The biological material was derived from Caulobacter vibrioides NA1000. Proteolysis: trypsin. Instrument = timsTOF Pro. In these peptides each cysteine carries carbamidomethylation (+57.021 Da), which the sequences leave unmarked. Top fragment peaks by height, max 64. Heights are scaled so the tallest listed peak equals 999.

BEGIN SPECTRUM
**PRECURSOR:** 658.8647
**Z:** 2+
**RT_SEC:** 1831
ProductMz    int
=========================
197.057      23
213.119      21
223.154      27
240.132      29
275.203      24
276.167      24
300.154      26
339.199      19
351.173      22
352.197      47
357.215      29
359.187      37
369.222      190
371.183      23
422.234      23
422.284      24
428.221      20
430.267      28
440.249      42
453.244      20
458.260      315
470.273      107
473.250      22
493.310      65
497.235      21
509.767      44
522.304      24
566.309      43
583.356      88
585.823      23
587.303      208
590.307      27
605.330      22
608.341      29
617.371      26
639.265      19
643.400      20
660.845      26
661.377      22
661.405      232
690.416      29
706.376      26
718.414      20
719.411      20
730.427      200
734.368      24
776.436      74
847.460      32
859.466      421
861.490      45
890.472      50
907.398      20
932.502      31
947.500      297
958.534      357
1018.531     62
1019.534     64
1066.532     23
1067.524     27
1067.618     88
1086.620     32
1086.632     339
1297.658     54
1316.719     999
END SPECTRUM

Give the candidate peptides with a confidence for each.
TEKVEFLTPPR
Est. probability: 99%

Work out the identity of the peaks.
y3-NH3 (352.197), internal-EKV (357.215), b3 (359.187), y3 (369.222), a4 (430.267), b4-H2O (440.249), y4-NH3 (453.244), b4 (458.260), y4 (470.273), y5 (583.356), b5 (587.303), y10++ (608.341), a6 (706.376), y6 (730.427), b6 (734.368), b7 (847.460), y7 (859.466), y8 (958.534), y9 (1086.632), precursor (1316.719)